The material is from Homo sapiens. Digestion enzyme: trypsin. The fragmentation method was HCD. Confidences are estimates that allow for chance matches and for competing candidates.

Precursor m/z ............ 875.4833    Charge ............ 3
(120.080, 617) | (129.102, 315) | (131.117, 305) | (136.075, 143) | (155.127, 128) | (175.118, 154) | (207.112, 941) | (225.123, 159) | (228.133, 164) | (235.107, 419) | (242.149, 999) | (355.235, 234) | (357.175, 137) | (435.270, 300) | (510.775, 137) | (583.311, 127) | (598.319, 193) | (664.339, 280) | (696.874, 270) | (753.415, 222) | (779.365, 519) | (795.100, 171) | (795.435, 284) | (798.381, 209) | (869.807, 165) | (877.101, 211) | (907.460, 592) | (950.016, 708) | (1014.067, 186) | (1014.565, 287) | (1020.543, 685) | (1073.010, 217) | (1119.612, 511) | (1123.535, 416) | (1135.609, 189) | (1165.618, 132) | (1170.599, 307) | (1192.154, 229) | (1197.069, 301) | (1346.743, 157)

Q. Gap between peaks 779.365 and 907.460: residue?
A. Observed difference: 128.095. Matching residue: lysine (K). Residue mass: 128.095.

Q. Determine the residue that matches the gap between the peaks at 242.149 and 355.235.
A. The separation is 113.086, consistent with leucine or isoleucine (L/I) at residue mass 113.084.

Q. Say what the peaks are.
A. 242.149 = b2; 950.016 = y16^2; 1020.543 = y8; 120.080 = imm. F; 907.460 = y7; 779.365 = y6; 1119.612 = y9; 435.270 = y3; 1014.565 = y17^2 iso1; 795.435 = y20^3 iso1; 664.339 = y5; 696.874 = b12^2; 355.235 = b3; 1192.154 = y20^2; 753.415 = b13^2; 598.319 = b5; 1135.609 = y19^2; 1014.067 = y17^2; 795.100 = y20^3; 869.807 = p-17^3; 228.133 = internal LN; 225.123 = b2-17; 1346.743 = y11; 175.118 = y1; 357.175 = internal LNE; 510.775 = y8^2; 1165.618 = b10; 583.311 = b10^2

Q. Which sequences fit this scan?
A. LQLNEKPVQDLNIVLKDNDFLR [99%]